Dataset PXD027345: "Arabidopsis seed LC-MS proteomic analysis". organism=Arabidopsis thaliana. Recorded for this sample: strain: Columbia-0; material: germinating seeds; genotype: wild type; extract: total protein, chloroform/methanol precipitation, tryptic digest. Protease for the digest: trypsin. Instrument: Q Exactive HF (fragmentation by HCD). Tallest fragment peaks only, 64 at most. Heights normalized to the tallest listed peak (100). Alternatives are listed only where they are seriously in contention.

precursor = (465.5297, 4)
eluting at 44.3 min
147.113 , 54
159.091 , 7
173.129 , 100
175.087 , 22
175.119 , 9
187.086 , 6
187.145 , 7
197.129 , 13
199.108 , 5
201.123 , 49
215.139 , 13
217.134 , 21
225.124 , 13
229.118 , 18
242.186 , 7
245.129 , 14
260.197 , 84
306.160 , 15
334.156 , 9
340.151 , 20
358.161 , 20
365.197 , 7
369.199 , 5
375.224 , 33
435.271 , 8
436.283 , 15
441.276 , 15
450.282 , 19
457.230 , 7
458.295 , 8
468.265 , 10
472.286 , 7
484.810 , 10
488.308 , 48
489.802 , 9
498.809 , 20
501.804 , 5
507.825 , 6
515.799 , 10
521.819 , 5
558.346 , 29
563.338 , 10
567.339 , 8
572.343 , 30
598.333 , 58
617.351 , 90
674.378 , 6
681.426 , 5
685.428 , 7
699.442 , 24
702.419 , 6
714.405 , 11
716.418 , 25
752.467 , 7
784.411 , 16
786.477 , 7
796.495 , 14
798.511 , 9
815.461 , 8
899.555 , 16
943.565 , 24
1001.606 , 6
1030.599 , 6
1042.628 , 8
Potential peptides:
1. SIKDKLITPFVELDIK, confident
Elemental formula: C87H147N19O25; Calculated mass: 1858.0816 Da; Precursor mass error: +4.4 ppm; Bonds covered: 12 of 15; Protein's organism: Arabidopsis thaliana; Order taken from the database: S1-I2, K3-K5
Interpreted peaks: a2 = 173.129 | y5 = 617.351 | y2 = 260.197 | y1 = 147.113 | b2 = 201.123 | y4 = 488.308 | y3 = 375.224 | b5 = 572.343 | y6 = 716.418 | PF-28 internal = 217.134 | ELD-18 internal = 340.151 | b9^2+ = 498.809 | ELD internal = 358.161 | b8^2+ = 450.282 | VE internal = 229.118 | b8 = 899.555 | b8-18^2+ = 441.276 | PF internal = 245.129 | IT internal = 215.139 | IT-18 internal = 197.129 | b10-18^2+ = 563.338 | b9-18^2+ = 489.802 | b7 = 798.511 | IT-28 internal = 187.145 | VELD internal = 457.230 | b6 = 685.428 | y2-18 = 242.186 | TP internal = 199.108